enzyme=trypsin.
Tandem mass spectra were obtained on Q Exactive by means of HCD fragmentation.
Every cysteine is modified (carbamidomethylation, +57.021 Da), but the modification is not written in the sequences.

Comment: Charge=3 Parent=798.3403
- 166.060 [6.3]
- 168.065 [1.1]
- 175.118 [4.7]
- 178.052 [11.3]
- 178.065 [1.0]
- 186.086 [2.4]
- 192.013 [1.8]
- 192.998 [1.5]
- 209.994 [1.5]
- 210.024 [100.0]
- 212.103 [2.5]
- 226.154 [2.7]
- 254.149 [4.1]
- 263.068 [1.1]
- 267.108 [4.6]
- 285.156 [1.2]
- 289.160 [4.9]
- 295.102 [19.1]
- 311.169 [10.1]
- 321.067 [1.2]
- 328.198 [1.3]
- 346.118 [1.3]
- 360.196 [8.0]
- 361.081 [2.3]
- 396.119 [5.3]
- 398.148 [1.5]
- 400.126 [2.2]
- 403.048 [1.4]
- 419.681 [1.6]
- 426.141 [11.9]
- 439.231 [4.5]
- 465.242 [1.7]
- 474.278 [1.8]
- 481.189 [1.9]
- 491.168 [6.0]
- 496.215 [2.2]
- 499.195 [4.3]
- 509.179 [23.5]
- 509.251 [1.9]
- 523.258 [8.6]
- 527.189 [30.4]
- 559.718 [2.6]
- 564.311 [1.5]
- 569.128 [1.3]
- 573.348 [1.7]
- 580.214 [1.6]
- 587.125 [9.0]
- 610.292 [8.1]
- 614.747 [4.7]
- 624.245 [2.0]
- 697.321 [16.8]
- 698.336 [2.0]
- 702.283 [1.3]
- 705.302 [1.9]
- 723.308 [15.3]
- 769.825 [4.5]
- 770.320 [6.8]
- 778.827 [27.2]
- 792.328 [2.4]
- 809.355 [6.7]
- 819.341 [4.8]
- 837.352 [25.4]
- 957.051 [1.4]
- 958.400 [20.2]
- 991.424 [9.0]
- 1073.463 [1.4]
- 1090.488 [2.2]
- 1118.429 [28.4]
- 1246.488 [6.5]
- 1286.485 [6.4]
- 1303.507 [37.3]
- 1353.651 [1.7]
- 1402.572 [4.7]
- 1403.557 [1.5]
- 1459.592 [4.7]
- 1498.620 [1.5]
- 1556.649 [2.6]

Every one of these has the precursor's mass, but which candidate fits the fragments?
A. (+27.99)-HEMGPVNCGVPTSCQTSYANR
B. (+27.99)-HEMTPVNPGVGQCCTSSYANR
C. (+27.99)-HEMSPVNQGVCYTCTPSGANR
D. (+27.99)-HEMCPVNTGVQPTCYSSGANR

Best fit: B
The b and y ions that match come to 9 for A, 25 for B, 6 for C and 7 for D.

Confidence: 85%
Fragment annotation:
  1303.507 y11
  527.189 b4
  1118.429 y9
  778.827 y14²⁺
  837.352 b7
  509.179 b4-H2O
  958.400 y8
  295.102 b2
  697.321 y6
  723.308 b6
  426.141 b3
  311.169 PVN internal
  991.424 b9
  523.258 y4
  610.292 y5
  360.196 y3
  770.320 y14-NH3²⁺
  809.355 a7
  1246.488 y10
  1286.485 y11-NH3
  166.060 b1
  289.160 y2
  819.341 b7-H2O
  175.118 y1
  1459.592 y13
  614.747 y10-H2O²⁺
  1402.572 y12
  267.108 a2
  769.825 y14-H2O²⁺
  499.195 a4
  254.149 PGV internal
  559.718 y9²⁺
  1556.649 y14
  212.103 NP internal
  186.086 GQ internal
  792.328 precursor-H2O³⁺
  1090.488 b10
  496.215 b9²⁺
  624.245 b5
  705.302 b6-H2O
  465.242 PVNPG internal
  398.148 a3
  564.311 PVNPGV internal
  1073.463 b10-NH3
  346.118 GQC internal
  321.067 CC internal
  285.156 VGQ internal